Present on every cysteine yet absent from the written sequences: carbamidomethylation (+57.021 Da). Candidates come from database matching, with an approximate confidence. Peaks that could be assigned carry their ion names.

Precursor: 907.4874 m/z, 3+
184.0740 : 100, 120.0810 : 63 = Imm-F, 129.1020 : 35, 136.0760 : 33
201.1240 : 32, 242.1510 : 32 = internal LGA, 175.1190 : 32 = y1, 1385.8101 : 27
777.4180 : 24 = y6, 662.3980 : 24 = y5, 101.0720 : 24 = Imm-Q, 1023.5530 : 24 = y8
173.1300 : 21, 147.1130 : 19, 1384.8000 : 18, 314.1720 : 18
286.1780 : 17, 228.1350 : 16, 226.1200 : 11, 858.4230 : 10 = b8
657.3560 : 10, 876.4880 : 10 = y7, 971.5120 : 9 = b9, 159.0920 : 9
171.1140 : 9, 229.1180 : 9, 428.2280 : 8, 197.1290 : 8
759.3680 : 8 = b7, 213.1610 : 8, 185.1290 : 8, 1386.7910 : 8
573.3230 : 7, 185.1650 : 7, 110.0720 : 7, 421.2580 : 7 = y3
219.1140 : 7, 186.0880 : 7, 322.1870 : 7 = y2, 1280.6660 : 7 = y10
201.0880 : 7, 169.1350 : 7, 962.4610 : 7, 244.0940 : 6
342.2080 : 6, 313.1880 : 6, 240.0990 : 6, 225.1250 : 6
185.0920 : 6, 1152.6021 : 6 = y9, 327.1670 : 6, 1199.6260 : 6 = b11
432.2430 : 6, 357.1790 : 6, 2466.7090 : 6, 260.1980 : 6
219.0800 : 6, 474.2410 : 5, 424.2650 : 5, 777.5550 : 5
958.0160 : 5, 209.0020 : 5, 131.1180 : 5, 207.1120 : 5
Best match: KLGAEEMVILDLQQEFVDQIVFR
Conf.: confident, 99%
Other contenders: none in contention
PTMs: none
Elemental formula: C123H198N30O37S
Precursor mass error: +5.5 ppm
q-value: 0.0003
Neutral mass: 2719.440 Da

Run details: The sample comes from Neurospora crassa. Recorded for this sample: strain: FGSC 2489; genotype: wild type; medium: Vogel's salts, pre-grown on 2% sucrose; treatment: cellobiose; dose: 0.5%; time: 2 minute. Proteins were proteolysed with trypsin. The experiment used Q Exactive as its mass spectrometer.